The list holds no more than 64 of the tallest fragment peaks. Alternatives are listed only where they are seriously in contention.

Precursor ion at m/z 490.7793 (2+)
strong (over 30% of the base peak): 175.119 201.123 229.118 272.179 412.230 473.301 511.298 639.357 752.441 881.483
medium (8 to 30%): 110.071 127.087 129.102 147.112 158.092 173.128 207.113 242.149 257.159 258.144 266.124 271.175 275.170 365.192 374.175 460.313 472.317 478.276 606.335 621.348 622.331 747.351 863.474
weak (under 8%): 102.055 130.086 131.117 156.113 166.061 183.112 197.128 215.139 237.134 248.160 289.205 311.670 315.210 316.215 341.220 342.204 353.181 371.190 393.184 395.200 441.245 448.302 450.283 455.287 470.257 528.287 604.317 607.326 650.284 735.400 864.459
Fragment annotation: 102.055 [immonium E] | 110.071 [immonium H] | 129.102 [y1-H2O] | 130.086 [y1-NH3] | 147.112 [y1] | 201.123 [a2] | 229.118 [b2] | 237.134 [internal VH] | 242.149 [internal IQ] | 257.159 [y2-H2O] | 258.144 [y2-NH3] | 266.124 [internal HQ] | 275.170 [y2] | 311.670 [y5-NH3^2] | 341.220 [internal IQV] | 342.204 [b3] | 353.181 [internal EIQ-H2O] | 365.192 [internal QVH] | 371.190 [internal EIQ] | 395.200 [y3-NH3] | 412.230 [y3] | 441.245 [y7^2] | 470.257 [b4] | 478.276 [internal IQVH] | 511.298 [y4] | 622.331 [y5-NH3] | 639.357 [y5] | 752.441 [y6] | 863.474 [y7-H2O] | 864.459 [y7-NH3] | 881.483 [y7]
Proposed peptide: VEIQVHQK
Probability: 99%
Could also be: -
Modifications: none
Molecular formula: C43H73N13O13
Theoretical neutral mass: 979.5451 Da
Precursor mass error: -1.1 ppm
Explained intensity: 60%
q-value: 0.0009
Observed mass: 979.544 Da
Order not fixed by the main ion series: none

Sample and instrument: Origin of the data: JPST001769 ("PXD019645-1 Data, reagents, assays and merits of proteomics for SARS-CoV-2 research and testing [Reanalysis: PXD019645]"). Proteins were proteolysed with trypsin. Acquisition instrument: Orbitrap Fusion Lumos.